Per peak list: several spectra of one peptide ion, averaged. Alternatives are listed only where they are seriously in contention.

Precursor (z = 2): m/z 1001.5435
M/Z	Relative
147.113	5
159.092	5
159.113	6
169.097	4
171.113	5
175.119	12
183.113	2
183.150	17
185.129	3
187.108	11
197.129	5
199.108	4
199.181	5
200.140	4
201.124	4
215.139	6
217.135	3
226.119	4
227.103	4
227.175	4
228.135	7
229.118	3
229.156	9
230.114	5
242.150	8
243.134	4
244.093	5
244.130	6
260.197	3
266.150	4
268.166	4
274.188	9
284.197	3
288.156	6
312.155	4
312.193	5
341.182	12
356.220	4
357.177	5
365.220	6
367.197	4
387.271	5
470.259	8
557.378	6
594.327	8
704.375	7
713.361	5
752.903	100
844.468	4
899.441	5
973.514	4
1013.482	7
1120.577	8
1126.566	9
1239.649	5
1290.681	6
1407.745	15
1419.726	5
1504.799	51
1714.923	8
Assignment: SVTPLPPAILNWFYEVR (prob. 99%)
Mods: none
Chemical formula: C97H144N22O24
Calculated mass: 2001.0724 Da
Explained intensity: 65%
Protein: UPF0208 membrane protein YfbV (yfbV, P0A8D9)
Labelled peaks: immonium W 159.092, a2 159.113, b2-H2O 169.097, internal TP-CO 171.113, y1 175.119, internal VT-H2O 183.113, internal AI 185.129, b2 187.108, internal TP 199.108, internal IL-CO 199.181, internal LN-CO 200.140, internal VT 201.124, internal IL 227.175, internal LN 228.135, internal EV 229.118, internal PPA 266.150, y2 274.188, b3 288.156, internal TPL 312.193, b4-H2O 367.197, y11++ 704.375, y5 713.361, y12++ 752.903, y6 899.441, y7 1013.482, y8 1126.566, y9 1239.649, y11 1407.745, y12 1504.799, y14 1714.923

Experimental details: The sample analysed here came from Escherichia coli. The technique used to fragment the peptides was HCD.